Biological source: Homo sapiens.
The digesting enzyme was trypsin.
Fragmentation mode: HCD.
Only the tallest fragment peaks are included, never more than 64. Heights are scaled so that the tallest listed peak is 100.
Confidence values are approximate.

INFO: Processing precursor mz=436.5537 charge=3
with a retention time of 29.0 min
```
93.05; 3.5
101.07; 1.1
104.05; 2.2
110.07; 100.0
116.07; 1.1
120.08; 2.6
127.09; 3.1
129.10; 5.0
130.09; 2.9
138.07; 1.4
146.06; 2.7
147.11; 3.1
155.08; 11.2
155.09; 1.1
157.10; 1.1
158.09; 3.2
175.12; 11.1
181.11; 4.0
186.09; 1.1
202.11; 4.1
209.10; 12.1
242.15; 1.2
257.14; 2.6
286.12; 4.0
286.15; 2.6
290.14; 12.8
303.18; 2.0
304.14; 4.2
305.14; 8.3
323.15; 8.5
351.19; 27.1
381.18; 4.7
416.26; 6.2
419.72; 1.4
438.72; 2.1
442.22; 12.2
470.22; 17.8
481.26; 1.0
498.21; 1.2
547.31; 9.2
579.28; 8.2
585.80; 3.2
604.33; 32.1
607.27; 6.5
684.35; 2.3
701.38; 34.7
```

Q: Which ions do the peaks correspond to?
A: 175.12 y1 +R, 303.18 y2 +Q, 416.26 y3 +L, 547.31 y4 +M, 604.33 y5 +G, 701.38 y6 +P, 351.19 y6++, 419.72 y7++ +H, 585.80 y10++ +ANF, 209.10 b2 +HA, 323.15 b3 +N, 470.22 b4 +F, 607.27 b5 +H, 304.14 b5++, 381.18 b7++ +PG, 158.09 y1-NH3, 286.15 y2-NH3, 684.35 y6-NH3, 305.14 b3-H2O, 181.11 a2, 442.22 a4, 579.28 a5, 127.09 int PG-CO, 155.08 int PG, 186.09 int AN, 242.15 int LQ, 286.12 int PGM, 101.07 immonium Q, 104.05 immonium M, 110.07 immonium H, 120.08 immonium F

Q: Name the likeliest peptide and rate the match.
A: HANFHPGMLQR (0.99)

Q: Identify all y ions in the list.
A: y1, y2, y3, y4, y5, y6, y7 and y10.

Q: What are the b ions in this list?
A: b2, b3, b4, b5 and b7.